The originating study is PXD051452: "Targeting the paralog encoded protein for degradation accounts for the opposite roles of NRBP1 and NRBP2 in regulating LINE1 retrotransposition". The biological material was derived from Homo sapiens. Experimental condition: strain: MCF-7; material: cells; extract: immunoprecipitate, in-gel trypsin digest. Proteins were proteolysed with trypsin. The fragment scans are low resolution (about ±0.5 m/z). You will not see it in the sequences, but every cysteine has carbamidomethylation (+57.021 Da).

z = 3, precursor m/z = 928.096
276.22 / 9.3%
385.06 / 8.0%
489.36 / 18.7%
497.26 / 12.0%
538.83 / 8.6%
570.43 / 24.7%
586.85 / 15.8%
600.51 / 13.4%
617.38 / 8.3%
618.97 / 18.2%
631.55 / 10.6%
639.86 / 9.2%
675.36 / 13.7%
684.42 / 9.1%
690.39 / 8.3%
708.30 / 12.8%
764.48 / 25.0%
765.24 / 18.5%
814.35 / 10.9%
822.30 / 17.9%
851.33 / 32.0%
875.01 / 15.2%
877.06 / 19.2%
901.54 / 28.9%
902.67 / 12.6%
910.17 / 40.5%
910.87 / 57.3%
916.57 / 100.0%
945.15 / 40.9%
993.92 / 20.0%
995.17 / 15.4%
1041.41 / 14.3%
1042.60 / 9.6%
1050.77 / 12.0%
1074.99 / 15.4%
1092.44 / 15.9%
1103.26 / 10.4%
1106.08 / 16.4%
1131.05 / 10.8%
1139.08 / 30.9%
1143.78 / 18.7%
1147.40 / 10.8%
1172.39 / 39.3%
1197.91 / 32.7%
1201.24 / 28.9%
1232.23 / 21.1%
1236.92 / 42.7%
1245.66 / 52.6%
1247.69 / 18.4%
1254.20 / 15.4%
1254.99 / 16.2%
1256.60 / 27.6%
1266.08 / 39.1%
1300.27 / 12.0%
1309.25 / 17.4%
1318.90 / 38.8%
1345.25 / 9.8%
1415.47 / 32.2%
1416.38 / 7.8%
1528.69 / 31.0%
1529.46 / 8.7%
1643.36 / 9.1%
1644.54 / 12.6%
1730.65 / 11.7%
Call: [Delta:H(2)C(2)]-LLEDGEDFNLGDALDSSNSM[Oxidation]QTIQK
Certainty: 85%
PTMs: an acetaldehyde adduct on the N-terminus and oxidation on M20
Matched intensity: 46%
Source protein: Keratin, type I cytoskeletal 18 (KRT18, P05783)
Species: Homo sapiens
Precursor neutral mass: 2781.266 Da
Identified fragments:
1245.66: b(23)-H2O^2
945.15: b(8)
1172.39: b(10)
1318.90: b(24)^2
1197.91: b(22)^2
1415.47: b(13)
851.33: y(7)
1528.69: b(14)
1201.24: y(22)^2
1256.60: y(23)-H2O^2
764.48: y(6)
570.43: y(10)^2
489.36: y(4)
1143.78: y(21)^2
822.30: b(15)^2
1106.08: y(20)-H2O^2
1254.99: b(23)^2
586.85: b(10)^2
1041.41: b(9)-H2O or y(19)-H2O^2
675.36: y(12)-H2O^2
708.30: b(13)^2
497.26: b(4)
1050.77: y(19)^2
1730.65: b(16)
1147.40: b(21)^2
684.42: y(12)^2
617.38: y(5)
1416.38: b(13) M+1